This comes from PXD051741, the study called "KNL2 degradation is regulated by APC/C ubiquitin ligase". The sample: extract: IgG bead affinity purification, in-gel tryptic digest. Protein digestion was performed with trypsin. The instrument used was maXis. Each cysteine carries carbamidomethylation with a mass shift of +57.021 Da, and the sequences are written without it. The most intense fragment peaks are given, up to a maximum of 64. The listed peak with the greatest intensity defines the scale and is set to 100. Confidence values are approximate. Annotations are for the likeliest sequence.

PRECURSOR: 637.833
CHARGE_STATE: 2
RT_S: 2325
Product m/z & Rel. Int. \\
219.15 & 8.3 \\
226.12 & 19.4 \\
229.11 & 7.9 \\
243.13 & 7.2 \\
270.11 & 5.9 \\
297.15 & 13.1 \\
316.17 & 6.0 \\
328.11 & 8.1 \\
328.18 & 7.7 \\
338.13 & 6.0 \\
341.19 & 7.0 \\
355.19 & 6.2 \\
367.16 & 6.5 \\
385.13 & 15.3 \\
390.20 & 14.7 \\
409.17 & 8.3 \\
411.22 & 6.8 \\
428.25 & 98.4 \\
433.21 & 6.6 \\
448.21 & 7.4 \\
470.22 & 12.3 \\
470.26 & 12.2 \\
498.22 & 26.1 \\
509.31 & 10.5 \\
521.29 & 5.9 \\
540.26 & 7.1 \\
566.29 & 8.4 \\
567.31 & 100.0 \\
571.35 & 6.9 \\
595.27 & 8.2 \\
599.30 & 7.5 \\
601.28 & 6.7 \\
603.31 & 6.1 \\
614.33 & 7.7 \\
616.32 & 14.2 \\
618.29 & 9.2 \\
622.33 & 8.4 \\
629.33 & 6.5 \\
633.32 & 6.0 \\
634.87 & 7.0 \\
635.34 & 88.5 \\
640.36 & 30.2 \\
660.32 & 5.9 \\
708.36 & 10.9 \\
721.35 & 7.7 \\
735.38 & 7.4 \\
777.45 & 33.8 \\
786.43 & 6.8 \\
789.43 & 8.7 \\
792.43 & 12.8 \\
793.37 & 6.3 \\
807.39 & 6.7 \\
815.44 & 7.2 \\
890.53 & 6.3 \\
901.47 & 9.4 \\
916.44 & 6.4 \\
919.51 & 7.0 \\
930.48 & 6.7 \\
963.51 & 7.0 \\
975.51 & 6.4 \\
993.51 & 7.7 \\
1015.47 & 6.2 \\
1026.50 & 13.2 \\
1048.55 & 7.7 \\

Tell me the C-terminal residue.
Lysine, symbol K.

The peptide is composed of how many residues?
Its length is 12 residues.

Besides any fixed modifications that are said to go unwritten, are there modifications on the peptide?
No, there is none to report.

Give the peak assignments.
567.31 is y5, 777.45 is y7, 498.22 is b5, 385.13 is b4, 470.22 is a5, 470.26 is y4, 708.36 is b7, 595.27 is b6, 328.11 is int(PDD), 629.33 is p-NH3^2, 890.53 is y8, 355.19 is y3-H2O, 270.11 is b3

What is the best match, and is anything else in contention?
#1 GPDDLPIPPPEK (prob. 99%)

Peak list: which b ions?
b3, b4, b5, b6 and b7.

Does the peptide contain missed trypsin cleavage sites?
Zero missed sites.

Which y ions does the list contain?
y4, y5, y7 and y8.